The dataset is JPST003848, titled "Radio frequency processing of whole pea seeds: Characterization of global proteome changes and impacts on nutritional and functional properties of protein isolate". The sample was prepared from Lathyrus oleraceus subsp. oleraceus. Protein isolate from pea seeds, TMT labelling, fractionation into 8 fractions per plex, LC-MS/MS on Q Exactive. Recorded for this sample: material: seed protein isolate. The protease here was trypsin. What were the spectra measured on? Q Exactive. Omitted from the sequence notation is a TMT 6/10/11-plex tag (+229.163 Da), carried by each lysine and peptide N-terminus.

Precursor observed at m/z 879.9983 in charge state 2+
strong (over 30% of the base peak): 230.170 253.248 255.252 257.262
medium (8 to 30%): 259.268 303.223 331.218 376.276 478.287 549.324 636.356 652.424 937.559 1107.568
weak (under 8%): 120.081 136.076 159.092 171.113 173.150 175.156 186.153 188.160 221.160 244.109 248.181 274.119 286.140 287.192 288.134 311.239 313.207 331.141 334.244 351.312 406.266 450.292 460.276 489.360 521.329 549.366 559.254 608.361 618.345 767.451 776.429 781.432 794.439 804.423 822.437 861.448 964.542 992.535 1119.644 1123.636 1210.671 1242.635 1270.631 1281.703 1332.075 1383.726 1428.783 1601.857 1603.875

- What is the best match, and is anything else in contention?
  1. TFASWGIDYLK | high, 99%

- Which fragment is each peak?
  120.081 = Imm-F | 136.076 = Imm-Y | 159.092 = Imm-W | 230.170 = whole tag | 286.140 = GID internal | 303.223 = a1 | 331.141 = SWG internal | 331.218 = b1 | 376.276 = y1 | 450.292 = a2 | 460.276 = b2-H2O | 478.287 = b2 | 489.360 = y2 | 521.329 = a3 | 549.324 = b3 | 608.361 = a4 | 618.345 = b4-H2O | 636.356 = b4 | 652.424 = y3 | 767.451 = y4 | 794.439 = a5 | 804.423 = b5-H2O | 822.437 = b5 | 861.448 = b6-H2O | 937.559 = y6 | 964.542 = a7 | 992.535 = b7 | 1107.568 = b8 | 1123.636 = y7 | 1210.671 = y8 | 1242.635 = a9 | 1270.631 = b9 | 1281.703 = y9 | 1383.726 = b10 | 1428.783 = y10

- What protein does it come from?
  Alpha-galactosidase (KIW84_013313, A0A9D5BJN8, Pisum sativum), residues 176 to 186 (other genes whose proteins hold it: 2).